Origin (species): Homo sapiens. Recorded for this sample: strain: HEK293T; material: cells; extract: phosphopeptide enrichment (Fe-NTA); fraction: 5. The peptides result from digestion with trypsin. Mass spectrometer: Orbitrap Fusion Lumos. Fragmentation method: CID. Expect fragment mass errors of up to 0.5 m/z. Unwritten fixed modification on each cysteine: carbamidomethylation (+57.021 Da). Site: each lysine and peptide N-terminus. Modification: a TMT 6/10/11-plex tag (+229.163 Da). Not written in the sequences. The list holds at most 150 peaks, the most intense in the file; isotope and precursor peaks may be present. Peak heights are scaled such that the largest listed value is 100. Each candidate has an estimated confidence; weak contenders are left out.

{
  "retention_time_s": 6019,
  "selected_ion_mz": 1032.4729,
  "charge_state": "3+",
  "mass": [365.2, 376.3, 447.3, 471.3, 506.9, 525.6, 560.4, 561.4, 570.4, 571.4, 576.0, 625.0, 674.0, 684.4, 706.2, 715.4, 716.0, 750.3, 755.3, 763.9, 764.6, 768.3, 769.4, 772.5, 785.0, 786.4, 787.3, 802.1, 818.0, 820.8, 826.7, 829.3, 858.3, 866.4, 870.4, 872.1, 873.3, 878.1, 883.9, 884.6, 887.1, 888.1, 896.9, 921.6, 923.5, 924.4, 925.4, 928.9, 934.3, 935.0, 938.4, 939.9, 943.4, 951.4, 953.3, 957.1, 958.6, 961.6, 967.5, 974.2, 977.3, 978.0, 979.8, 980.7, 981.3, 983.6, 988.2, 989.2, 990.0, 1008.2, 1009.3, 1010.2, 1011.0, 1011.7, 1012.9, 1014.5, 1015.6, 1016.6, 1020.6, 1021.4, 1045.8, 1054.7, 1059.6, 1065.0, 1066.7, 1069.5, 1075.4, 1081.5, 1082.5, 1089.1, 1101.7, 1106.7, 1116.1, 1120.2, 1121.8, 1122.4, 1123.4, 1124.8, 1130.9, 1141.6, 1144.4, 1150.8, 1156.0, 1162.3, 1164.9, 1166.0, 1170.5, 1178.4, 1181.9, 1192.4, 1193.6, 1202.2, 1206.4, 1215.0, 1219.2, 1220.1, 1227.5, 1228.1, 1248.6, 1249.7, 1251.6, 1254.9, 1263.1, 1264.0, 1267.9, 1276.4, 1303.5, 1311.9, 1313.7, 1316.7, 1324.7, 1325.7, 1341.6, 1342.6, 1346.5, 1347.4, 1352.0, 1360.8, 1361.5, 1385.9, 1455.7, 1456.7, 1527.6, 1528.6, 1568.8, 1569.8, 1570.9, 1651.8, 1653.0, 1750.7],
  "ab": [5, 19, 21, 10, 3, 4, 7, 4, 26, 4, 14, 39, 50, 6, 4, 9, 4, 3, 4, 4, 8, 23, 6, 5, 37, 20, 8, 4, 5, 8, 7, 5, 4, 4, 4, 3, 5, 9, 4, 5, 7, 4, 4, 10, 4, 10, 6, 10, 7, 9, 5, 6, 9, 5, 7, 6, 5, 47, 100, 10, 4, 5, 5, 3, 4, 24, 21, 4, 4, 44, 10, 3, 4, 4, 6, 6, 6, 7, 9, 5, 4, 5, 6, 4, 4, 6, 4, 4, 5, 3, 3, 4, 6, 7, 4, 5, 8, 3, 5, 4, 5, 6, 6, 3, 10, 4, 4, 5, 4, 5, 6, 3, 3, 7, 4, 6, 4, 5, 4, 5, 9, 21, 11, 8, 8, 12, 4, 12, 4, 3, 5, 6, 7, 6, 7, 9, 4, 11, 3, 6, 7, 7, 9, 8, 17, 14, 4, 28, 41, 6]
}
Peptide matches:
* LQVPTPEEMSNLT[Phospho]PES[Phospho]S[Phospho]PELAK (confidence 0.99)
Modifications: phosphorylation on T13, phosphorylation on S16 and phosphorylation on S17 | Chemical formula: C119[13C]8H212N27[15N]2O51P3S | Error: -2.0 ppm | Share of listed intensity explained: 35% | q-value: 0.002 | Protein: Serine/threonine-protein kinase BRSK2 (BRSK2, Q8IWQ3) | Species: Homo sapiens
Peak annotations: 376.3 (y1) | 447.3 (y2) | 471.3 (b2) | 560.4 (y3) | 561.4 (y3 isotope) | 570.4 (b3) | 571.4 (b3 isotope) | 625.0 (y9-H3PO4++ or y8++) | 674.0 (y9++) | 715.4 (y10-H3PO4++) | 764.6 (y10++) | 768.3 (b5 or y5-H2O) | 785.0 (b12++) | 786.4 (y5) | 787.3 (y5 isotope) | 878.1 (y12++) | 921.6 (y13++) | 924.4 (b14++) | 1164.9 (y17++) | 1248.6 (y9-H3PO4) | 1276.4 (b20-H3PO4++) | 1311.9 (b21-H3PO4++) | 1341.6 (b10) | 1342.6 (b10 isotope) | 1346.5 (y9) | 1360.8 (b21++) | 1455.7 (b11) | 1456.7 (b11 isotope) | 1527.6 (y10) | 1528.6 (y10 isotope) | 1568.8 (b12) | 1569.8 (b12 isotope) | 1651.8 (b13-H3PO4)